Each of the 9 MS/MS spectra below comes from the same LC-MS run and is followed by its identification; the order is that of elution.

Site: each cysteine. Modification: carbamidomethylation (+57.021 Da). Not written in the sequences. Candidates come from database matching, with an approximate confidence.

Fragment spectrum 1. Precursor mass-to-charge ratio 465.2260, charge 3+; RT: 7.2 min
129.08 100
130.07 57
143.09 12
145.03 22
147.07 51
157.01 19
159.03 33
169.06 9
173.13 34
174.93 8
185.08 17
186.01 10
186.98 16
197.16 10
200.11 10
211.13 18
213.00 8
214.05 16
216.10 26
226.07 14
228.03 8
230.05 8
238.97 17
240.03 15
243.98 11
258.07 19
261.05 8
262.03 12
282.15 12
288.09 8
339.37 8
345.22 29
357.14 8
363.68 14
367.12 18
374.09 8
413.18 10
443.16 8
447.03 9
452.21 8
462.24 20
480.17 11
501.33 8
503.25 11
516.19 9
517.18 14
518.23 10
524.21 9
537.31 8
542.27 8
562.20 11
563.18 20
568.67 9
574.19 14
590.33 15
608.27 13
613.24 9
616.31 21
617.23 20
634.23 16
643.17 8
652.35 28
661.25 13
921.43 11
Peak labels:
147.07	y1
462.24	y4
590.33	y5
661.25	y6
921.43	y8
568.67	y10 2+
145.03	b2
345.22	b4
173.13	b4 2+
367.12	b7 2+
129.08	y1-H2O
230.05	a3
258.07	b3 or y2-H2O
ID: GSLSQEMAKGEEK
Assignment confidence: 99%
Formula: C56H96N16O23S | Precursor error: +0.5 ppm | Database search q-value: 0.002 | Measured neutral mass: 1392.656 Da

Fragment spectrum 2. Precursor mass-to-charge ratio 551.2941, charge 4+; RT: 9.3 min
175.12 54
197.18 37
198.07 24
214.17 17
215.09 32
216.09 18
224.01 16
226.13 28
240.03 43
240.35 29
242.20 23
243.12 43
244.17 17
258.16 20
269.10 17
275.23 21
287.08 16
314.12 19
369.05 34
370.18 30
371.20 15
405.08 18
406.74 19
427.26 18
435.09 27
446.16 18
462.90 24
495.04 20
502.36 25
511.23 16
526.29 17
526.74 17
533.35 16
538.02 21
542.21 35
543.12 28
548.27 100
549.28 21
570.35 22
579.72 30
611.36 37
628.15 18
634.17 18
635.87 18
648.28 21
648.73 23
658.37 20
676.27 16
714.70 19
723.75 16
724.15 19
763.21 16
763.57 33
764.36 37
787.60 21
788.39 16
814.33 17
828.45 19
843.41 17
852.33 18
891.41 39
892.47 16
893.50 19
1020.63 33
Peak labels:
175.12	y1
435.09	y3
548.27	y4
676.27	y5
763.57	y6
891.41	y7
1020.63	y8
724.15	y12 2+
242.20	b2
764.36	b13 2+
214.17	a2
611.36	y15 3+ or b5-NH3
852.33	y14 2+ or b7-H2O
549.28	y4 iso1
892.47	y7 iso1
ID: KIEQEKNQALEQSKLMER
Assignment confidence: 99%
Formula: C92H160N28O32S | Precursor error: -0.1 ppm | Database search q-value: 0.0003 | Measured neutral mass: 2201.147 Da

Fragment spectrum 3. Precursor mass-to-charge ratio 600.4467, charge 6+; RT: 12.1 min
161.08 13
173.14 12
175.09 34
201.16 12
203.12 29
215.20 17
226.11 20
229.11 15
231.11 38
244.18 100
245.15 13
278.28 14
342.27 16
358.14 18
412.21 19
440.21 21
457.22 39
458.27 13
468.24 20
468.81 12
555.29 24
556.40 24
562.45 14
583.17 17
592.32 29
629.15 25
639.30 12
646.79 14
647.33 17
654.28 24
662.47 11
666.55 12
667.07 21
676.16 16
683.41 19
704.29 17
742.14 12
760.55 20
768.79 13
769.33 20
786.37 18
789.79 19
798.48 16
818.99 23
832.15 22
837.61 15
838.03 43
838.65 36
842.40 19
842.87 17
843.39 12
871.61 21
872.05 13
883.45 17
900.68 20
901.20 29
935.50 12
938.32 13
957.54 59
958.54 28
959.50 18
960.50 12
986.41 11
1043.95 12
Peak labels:
175.09	y1
555.29	y4
683.41	y5
798.48	y6
935.50	y7
818.99	y21 3+
838.03	y22 3+
457.22	b5
556.40	b6
786.37	b8
986.41	b10
440.21	b5-NH3
639.30	b7-H2O
769.33	b8-NH3 or y12 2+
458.27	b5 iso1
ID: VGGNEVTELSTGSSGHDSSLFEDKNDHDKHKDR
Assignment confidence: 99%
Formula: C147H229N47O59 | Precursor error: +0.0 ppm | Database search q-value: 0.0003 | Measured neutral mass: 3596.637 Da

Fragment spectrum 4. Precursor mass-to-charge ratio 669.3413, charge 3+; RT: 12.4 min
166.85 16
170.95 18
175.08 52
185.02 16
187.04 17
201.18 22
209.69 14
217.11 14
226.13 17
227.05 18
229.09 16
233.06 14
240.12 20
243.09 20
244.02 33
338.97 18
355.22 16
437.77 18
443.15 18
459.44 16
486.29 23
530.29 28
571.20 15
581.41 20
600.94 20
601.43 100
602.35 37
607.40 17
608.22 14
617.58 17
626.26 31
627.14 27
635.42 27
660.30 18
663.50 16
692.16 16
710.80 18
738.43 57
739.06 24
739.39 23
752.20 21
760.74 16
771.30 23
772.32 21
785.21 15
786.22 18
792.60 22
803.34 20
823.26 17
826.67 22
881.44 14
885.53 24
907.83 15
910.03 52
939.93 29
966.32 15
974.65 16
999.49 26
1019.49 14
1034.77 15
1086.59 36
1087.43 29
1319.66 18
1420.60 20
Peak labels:
175.08	y1
530.29	y4
601.43	y5
738.43	y6
885.53	y7
999.49	y8
1086.59	y9
760.74	y13 2+
939.93	y16 2+
486.29	b4
739.06	b13 2+
803.34	b14 2+
226.13	b2-H2O
227.05	b2-NH3
771.30	b7-H2O
244.02	b2 or b4 2+
660.30	a6 or y11 2+
663.50	prec-H2O 3+
602.35	y5 iso1
1087.43	y9 iso1
ID: KDIETTTMSNFHAQVKR
Assignment confidence: 99%
Formula: C85H140N26O28S | Precursor error: -1.5 ppm | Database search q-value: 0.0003 | Measured neutral mass: 2005.002 Da

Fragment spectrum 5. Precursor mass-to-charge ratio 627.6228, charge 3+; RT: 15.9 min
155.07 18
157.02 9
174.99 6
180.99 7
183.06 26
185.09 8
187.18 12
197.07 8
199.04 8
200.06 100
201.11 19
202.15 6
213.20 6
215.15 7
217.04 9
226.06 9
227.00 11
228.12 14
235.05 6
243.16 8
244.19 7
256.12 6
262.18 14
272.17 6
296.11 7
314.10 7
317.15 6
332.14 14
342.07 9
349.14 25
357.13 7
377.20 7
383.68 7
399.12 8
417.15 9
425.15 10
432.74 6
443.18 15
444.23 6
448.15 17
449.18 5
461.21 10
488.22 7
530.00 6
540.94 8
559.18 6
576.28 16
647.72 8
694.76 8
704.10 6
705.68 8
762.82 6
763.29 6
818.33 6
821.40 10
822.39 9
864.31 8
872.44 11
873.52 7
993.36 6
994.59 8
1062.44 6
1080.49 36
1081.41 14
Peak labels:
262.18	y2
349.14	y3
448.15	y4
576.28	y5
864.31	y7
432.74	y7 2+
993.36	y8
1080.49	y9
540.94	y9 2+
647.72	y11 2+
762.82	y13 2+
228.12	b2
357.13	b3
488.22	y8-H2O 2+
1062.44	y9-H2O
200.06	a2
332.14	y3-NH3 or y8 3+
449.18	y4 iso1
1081.41	y9 iso1
ID: NLEDDTLSECKQVSDK
Assignment confidence: 99%
Formula: C75H125N21O33S | Precursor error: -0.2 ppm | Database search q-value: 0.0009 | Measured neutral mass: 1879.847 Da

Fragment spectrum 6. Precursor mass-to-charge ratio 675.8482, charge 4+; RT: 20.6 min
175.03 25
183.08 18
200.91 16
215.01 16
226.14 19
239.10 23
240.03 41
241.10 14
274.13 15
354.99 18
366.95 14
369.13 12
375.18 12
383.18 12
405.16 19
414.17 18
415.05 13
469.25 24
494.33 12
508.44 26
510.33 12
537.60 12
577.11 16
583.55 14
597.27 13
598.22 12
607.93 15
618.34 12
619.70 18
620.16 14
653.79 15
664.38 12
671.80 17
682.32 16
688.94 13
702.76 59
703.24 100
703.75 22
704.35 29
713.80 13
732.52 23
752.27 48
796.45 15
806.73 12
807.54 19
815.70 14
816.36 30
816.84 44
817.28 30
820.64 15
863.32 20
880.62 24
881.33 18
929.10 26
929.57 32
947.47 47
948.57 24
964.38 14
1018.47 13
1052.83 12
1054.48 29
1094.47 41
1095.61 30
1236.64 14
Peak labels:
175.03	y1
732.52	y6
366.95	y6 2+
1236.64	y10
703.24	y12 2+
816.84	y15 2+
880.62	y16 2+
929.10	y17 2+
239.10	b2-H2O
597.27	b5-H2O
469.25	b4-NH3 or y12 3+
752.27	y13 2+ or b20 3+
ID: QKNDEKTPQGAVPAYLLDREGQSR
Assignment confidence: 90%
Formula: C114H186N36O40 | Precursor error: +0.4 ppm | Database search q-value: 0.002 | Measured neutral mass: 2699.364 Da

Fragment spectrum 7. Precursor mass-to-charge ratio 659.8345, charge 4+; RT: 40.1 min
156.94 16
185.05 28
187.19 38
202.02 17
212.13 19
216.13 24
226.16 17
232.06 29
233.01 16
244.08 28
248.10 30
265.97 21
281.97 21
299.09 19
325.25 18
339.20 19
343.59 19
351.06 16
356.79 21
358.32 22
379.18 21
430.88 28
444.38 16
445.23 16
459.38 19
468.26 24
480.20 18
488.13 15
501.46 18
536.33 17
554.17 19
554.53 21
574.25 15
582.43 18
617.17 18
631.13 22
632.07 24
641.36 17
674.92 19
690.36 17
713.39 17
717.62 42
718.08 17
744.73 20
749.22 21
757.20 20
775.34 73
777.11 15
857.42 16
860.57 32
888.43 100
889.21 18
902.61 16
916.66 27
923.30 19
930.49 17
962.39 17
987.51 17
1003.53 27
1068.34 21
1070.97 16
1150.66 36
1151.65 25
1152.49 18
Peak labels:
248.10	y2
916.66	y8
1003.53	y9
1150.66	y10
717.62	y13 2+
232.06	b3
775.34	b8
888.43	b9
501.46	b10 2+
1151.65	y10 iso1
ID: SGSDRNSAILSDPSVFSPLNKSETK
Assignment confidence: 90%
Formula: C111H182N32O42 | Precursor error: -0.0 ppm | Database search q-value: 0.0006 | Measured neutral mass: 2635.309 Da

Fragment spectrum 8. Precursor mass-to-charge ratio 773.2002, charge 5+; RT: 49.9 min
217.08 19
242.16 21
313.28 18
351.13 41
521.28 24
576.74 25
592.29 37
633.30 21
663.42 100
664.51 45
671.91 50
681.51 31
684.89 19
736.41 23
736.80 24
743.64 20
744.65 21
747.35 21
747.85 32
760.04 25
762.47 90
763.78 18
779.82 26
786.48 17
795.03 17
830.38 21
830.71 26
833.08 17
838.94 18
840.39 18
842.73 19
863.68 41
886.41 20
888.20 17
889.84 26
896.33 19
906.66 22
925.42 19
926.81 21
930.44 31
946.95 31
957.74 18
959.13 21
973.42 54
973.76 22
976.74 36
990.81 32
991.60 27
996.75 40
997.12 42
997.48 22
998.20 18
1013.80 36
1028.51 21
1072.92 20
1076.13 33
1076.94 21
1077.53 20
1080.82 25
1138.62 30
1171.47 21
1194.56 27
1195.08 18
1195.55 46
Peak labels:
351.13	y3
521.28	y5
592.29	y6
663.42	y7
762.47	y8
795.03	y16 2+
779.82	b14 2+
1013.80	b18 2+
1194.56	b21 2+
996.75	b27 3+
1171.47	b33 3+
664.51	y7 iso1
ID: ISKEERESESGGLRPNKQTFNPTDTNALVAAVAFGK
Assignment confidence: 99%
Formula: C166H269N49O57 | Precursor error: -0.3 ppm | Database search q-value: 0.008 | Measured neutral mass: 3860.965 Da

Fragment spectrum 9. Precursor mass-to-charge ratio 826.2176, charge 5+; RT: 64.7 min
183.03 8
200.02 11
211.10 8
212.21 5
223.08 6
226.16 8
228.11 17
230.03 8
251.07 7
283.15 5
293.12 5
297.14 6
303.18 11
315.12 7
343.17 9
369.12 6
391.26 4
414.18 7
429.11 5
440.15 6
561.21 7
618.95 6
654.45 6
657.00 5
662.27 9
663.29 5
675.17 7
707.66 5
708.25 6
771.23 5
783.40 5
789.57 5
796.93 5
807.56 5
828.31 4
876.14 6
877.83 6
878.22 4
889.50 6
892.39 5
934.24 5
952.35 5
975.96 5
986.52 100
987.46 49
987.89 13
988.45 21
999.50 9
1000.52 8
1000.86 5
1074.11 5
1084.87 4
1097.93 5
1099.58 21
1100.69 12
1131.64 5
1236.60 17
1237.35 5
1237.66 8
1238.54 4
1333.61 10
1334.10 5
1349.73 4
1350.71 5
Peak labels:
303.18	y2
561.21	y4
662.27	y5
889.50	y7
986.52	y8
1099.58	y9
1236.60	y10
618.95	y10 2+
1349.73	y11
228.11	b2
343.17	b3
1333.61	b23 2+
211.10	b2-NH3
200.02	a2
315.12	a3
663.29	y5 iso1
987.46	y8 iso1
1100.69	y9 iso1
ID: LNDAQAPKADNKFNKEQQNAFYEILHLPNLTEEQR
Assignment confidence: 90%
Formula: C181H280N52O59 | Precursor error: +0.2 ppm | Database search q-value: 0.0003 | Measured neutral mass: 4126.052 Da

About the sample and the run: The sample is from Homo sapiens. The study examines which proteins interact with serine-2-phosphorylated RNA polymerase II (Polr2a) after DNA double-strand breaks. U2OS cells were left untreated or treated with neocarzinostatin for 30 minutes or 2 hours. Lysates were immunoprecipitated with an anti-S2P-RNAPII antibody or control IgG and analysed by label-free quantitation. The sample: strain: U2OS; material: cell lysate immunoprecipitate; treatment: neocarzinostatin; time: 2 h; antibody: control IgG; extract: immunoprecipitation, on-bead digestion. The protein sample was treated with trypsin for digestion. Note that the data were acquired on Orbitrap Fusion Lumos with HCD fragmentation. Fragments were measured at unit resolution, so match them within 0.5 m/z.